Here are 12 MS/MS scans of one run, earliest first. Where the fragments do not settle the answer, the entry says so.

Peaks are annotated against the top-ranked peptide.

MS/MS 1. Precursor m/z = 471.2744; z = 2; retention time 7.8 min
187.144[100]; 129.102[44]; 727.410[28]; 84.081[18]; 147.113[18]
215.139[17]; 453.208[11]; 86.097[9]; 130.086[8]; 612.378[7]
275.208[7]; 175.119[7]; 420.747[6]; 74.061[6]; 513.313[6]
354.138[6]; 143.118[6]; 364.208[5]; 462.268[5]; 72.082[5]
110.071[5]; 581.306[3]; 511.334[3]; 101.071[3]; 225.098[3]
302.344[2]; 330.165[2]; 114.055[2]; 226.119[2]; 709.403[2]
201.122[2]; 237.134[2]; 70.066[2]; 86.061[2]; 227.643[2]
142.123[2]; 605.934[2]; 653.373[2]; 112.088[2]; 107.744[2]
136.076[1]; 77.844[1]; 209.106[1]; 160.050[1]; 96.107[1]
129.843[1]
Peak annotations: y1 +K 147.113, y2 +K 275.208, y4 +HV 511.334, y5 +T 612.378, y6 +D 727.410, y6(2+) 364.208, y7(2+) +I 420.747, b2 +TI 215.139, b3 +D 330.165, y1-18 129.102, y1-17 130.086, y6-18 709.403, a1 74.061, a2 187.144, precursor-18(2+) 462.268, int. HV 237.134, int. DTH 354.138, int. DTHV 453.208, V immonium 72.082, K-17 immonium 84.081, L/I immonium 86.097, H immonium 110.071
Ranking:
1) TIDTHVKK	90%
Elemental formula: C41H72N12O13 | Explained intensity: 85% | Backbone bonds with an ion: 6 of 7

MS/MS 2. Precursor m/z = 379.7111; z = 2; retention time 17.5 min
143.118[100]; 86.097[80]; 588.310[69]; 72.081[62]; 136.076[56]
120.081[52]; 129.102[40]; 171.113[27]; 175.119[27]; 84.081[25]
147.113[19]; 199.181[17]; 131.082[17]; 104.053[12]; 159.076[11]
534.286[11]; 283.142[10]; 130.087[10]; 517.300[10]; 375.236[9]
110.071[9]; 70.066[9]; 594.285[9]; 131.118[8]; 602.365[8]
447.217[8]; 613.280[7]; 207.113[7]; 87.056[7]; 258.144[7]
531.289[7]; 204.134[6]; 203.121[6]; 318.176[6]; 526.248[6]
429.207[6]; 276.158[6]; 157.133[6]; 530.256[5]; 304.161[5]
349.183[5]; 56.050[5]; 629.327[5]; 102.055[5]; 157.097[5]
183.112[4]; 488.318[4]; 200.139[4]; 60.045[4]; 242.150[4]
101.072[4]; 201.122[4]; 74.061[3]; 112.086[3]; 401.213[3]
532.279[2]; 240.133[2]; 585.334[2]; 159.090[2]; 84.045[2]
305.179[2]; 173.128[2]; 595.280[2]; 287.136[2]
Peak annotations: y1 +R 175.119, y2 +E 304.161, y4 +NI 531.289, y5 +G 588.310, b2 +AV 171.113, y2-17 287.136, a2 143.118, a3 200.139, int. VG-28 129.102, int. VG 157.097, V immonium 72.081, E-18 immonium 84.045, L/I immonium 86.097, N immonium 87.056, E immonium 102.055, R-17 immonium 112.086
Ranking:
1) AVGNIER	35%

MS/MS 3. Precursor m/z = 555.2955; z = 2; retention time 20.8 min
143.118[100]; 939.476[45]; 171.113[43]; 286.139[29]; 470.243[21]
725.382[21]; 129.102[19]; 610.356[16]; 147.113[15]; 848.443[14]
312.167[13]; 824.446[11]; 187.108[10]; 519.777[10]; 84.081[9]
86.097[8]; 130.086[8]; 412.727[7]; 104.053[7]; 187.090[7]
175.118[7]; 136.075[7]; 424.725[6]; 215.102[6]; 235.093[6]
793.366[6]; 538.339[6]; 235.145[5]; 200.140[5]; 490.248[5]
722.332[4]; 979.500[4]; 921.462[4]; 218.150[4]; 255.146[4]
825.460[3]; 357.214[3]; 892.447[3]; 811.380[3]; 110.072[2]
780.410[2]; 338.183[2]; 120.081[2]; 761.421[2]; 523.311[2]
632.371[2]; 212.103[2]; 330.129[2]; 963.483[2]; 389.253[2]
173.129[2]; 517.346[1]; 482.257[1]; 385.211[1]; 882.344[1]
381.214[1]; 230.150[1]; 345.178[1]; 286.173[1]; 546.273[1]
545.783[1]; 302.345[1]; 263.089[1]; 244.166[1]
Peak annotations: y1 +K 147.113, y2 +A 218.150, y3 +Y 381.214, y7 824.446, y7(2+) 412.727, y8 +D 939.476, y8(2+) 470.243, y9(2+) +V 519.777, b2 +AV 171.113, b3 +D 286.139, b8 892.447, b9 +A 963.483, y1-18 129.102, y1-17 130.086, y2-18 200.140, y8-18 921.462, a2 143.118, int. VD-28 187.108, int. VD 215.102, K-17 immonium 84.081, L/I immonium 86.097, Y immonium 136.075
Ranking:
1) AVDIDSKYAK	85%
Elemental formula: C49H80N12O17 | Explained intensity: 67% | Backbone bonds with an ion: 6 of 9

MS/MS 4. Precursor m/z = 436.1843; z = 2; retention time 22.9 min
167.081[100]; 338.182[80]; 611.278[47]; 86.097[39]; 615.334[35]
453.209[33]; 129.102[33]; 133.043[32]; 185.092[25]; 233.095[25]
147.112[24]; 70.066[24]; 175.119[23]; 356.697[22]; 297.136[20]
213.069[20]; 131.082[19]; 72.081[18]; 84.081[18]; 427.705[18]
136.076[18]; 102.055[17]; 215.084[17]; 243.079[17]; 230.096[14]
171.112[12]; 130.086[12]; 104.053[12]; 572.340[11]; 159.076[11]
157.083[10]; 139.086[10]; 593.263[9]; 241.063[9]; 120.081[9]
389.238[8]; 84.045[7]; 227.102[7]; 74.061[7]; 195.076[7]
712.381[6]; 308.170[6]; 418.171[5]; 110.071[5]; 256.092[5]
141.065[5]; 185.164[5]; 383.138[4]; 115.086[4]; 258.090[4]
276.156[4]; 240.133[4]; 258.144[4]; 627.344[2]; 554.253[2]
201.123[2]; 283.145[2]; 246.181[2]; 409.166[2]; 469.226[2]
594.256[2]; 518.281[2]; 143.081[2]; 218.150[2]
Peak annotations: y1 +R 175.119, y2 +Y 338.182, y3 +D 453.209, y4 +T 554.253, y5 +G 611.278, y5-18 593.263, y5-17 594.256, y5-18(2+) 297.136, b2-18 243.079, a1 102.055, a2 233.095, T immonium 74.061, E-18 immonium 84.045, M immonium 104.053, Y immonium 136.076
Ranking:
1) EMGTDYR	90%
Elemental formula: C35H54N10O14S | Explained intensity: 33% | Backbone bonds with an ion: 5 of 6
Likely interfering peptide: C(cam)PPELEK (2+), giving y1 147.112, b2 258.090, y2 276.156, y3 389.238, y4 518.281, y5 615.334, y6 712.381

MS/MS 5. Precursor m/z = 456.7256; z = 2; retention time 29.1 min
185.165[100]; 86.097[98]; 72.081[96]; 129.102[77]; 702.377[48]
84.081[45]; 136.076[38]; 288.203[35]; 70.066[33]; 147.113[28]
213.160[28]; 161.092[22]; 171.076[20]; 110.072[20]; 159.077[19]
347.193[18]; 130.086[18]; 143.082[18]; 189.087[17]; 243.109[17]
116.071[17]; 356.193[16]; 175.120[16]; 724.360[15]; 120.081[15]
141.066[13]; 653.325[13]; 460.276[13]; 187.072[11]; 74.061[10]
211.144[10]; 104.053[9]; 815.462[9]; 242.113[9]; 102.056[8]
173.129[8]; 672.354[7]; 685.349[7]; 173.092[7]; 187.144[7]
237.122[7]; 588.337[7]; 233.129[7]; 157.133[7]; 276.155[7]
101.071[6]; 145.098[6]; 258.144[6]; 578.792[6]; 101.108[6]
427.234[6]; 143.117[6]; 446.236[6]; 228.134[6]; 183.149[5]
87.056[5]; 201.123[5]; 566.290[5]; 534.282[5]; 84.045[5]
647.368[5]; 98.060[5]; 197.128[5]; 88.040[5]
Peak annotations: y1 +R 175.120, y2 +I 288.203, y4 +YD 566.290, y5 +S 653.325, y6 +A 724.360, b2 +ST 189.087, b2-18 171.076, b3-18 242.113, a2 161.092, T immonium 74.061, L/I immonium 86.097, D immonium 88.040, Y immonium 136.076
Ranking:
1) STASYDIR	90%
Elemental formula: C38H61N11O15 | Explained intensity: 26% | Backbone bonds with an ion: 5 of 7

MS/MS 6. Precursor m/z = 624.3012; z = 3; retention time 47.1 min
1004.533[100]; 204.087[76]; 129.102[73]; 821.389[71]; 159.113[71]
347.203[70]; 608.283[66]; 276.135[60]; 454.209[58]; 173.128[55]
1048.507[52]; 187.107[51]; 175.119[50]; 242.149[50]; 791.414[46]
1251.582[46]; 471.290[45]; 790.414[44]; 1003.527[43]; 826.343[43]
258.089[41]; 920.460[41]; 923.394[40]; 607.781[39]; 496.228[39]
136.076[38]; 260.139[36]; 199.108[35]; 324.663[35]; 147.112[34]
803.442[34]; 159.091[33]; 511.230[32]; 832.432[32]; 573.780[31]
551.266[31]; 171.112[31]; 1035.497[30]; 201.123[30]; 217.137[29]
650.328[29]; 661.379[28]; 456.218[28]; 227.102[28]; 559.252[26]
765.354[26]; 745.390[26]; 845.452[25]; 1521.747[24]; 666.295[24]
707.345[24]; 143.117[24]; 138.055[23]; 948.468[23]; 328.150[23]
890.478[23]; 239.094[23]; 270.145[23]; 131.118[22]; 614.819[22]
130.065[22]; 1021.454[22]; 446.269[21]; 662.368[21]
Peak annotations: none
Ranking: not identified

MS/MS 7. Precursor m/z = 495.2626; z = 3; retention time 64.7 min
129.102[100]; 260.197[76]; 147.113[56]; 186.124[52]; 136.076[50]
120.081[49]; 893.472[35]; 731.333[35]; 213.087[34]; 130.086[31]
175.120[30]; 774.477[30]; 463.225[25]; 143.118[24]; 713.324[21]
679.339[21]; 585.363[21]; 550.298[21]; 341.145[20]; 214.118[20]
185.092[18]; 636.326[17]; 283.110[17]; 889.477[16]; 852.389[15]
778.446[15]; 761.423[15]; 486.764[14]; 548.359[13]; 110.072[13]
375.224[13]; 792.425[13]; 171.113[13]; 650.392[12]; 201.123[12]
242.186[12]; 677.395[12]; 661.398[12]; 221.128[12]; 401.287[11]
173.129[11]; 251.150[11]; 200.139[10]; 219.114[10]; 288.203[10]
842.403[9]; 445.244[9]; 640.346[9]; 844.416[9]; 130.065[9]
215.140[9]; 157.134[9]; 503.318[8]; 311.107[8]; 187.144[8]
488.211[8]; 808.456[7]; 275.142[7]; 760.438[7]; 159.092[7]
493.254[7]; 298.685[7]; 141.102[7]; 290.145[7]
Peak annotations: none
Ranking: no reliable match

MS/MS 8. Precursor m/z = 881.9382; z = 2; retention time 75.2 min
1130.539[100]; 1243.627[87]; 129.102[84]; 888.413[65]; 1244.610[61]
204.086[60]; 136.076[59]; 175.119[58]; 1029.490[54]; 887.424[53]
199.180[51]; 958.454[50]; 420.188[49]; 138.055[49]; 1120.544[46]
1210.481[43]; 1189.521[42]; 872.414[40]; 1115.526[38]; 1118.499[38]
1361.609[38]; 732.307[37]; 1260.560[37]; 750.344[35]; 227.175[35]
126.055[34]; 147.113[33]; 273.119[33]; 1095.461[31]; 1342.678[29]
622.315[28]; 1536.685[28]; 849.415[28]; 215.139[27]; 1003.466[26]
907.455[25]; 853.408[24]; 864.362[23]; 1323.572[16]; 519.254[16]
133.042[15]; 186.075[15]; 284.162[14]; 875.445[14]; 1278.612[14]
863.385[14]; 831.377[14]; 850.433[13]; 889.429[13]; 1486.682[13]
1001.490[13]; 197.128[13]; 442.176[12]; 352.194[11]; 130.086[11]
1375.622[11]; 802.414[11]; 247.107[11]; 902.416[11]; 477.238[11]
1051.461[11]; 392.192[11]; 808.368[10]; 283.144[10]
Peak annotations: y1 +R 175.119, y7 888.413, y8 +I 1001.490, y9 +N 1115.526, y10 +Y 1278.612, y12 +EE 1536.685, b2 +LI 227.175, b7 875.445, b11 1361.609, a2 199.180, Y immonium 136.076
Ranking:
1) LIEEYNINEQDLNR	85%
Elemental formula: C75H119N21O28 | Explained intensity: 21% | Backbone bonds with an ion: 7 of 13

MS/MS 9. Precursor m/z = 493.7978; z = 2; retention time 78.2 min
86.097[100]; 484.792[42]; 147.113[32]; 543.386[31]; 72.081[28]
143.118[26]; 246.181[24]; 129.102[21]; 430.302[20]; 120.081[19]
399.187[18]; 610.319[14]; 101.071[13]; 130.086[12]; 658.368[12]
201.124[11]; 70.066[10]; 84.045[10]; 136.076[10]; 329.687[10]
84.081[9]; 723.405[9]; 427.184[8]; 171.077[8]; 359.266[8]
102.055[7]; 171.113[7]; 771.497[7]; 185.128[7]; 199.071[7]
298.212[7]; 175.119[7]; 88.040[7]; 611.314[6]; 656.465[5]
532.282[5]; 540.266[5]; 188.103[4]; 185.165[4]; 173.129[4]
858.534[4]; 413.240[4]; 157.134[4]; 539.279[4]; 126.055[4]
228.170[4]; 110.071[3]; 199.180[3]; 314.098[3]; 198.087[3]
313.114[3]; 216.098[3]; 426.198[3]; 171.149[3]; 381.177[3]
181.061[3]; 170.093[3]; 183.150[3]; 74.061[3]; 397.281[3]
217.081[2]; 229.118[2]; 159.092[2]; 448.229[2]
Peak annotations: y1 +K 147.113, y5 543.386, y6 +L 656.465, y7 +D 771.497, b3 +TGG 216.098, y1-18 129.102, y1-17 130.086, b3-18 198.087, b4-18 313.114, b5-18 426.198, a1 74.061, a3 188.103, precursor-18(2+) 484.792, int. VA-28 143.118, int. AI-28 157.134, int. VA 171.113, int. AI 185.128, int. DL-28 201.124, int. DL 229.118, int. AII 298.212, int. LVAI 397.281, V immonium 72.081, K-17 immonium 84.081, L/I immonium 86.097, D immonium 88.040
Ranking:
1) TGGDLVAIIK	75%

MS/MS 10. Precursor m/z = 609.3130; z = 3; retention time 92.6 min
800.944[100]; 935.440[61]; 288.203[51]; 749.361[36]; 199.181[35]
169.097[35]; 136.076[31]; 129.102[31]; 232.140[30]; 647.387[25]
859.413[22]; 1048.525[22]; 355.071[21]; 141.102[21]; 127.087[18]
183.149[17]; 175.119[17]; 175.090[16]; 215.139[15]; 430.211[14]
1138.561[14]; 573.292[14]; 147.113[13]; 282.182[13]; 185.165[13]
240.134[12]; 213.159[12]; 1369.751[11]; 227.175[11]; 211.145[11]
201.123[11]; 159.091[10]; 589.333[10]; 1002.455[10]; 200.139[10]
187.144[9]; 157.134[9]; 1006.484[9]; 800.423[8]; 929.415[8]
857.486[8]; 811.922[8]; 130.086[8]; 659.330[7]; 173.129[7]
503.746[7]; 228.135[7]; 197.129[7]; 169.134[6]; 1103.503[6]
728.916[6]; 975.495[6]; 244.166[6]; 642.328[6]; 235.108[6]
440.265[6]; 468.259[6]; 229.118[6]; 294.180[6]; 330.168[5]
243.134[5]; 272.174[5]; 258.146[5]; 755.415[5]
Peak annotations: none
Ranking: not identified

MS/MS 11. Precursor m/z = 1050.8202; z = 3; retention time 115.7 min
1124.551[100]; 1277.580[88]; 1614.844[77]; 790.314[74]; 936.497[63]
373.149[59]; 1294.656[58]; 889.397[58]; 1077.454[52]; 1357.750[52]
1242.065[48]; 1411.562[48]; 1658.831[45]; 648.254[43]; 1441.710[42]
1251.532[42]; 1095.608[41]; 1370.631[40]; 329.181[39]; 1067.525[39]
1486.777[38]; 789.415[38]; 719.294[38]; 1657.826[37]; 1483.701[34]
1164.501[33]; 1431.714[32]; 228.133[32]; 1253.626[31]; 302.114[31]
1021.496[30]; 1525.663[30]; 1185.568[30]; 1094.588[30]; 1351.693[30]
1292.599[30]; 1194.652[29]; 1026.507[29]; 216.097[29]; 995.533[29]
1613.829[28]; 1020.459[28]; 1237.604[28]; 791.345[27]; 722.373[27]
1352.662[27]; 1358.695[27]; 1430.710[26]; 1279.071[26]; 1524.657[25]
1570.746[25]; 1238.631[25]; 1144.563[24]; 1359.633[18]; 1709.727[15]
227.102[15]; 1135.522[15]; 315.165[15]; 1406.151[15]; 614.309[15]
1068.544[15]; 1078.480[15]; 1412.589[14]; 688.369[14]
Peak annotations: y5 648.254, y6 +A 719.294, y8 +VA 889.397, y9 +M 1020.459, y10 +G 1077.454, y11 +S 1164.501, y12 +S 1251.532, y13 +C(cam) 1411.562, y14 +L 1524.657, b3 +ISN 315.165, y14 M+1 1525.663
Ranking:
1) ISNIDLAAANDAIC(cam)IALC(cam)SSGMVAADNDER	90%
Elemental formula: C127H212N38O49S3 | Explained intensity: 18% | Backbone bonds with an ion: 10 of 29

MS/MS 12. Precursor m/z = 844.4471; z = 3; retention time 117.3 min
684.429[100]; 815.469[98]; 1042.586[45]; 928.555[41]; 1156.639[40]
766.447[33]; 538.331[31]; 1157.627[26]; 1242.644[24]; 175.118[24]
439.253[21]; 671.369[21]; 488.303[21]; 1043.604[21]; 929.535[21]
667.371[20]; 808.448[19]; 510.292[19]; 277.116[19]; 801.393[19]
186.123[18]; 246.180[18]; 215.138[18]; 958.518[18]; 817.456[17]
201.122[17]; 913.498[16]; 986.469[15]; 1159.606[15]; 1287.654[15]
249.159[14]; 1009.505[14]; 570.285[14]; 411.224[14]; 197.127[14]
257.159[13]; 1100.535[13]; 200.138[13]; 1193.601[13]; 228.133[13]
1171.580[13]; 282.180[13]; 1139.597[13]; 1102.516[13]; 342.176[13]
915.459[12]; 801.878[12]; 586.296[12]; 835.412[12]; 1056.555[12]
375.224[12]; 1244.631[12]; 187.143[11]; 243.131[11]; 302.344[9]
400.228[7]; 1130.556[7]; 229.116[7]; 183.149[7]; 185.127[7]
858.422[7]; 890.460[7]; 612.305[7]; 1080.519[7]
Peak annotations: none
Ranking: not identified
Seems to contain ions of: AGKPAIEVFEEAMNNIMPVLEVK (3+), giving y2 246.180, b3 257.159, y3 375.224, b6 538.331, y6 684.429, b8 766.447, y7 815.469, y8 928.555, y10 1156.639, b12 1242.644

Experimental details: Protein cleavage by trypsin.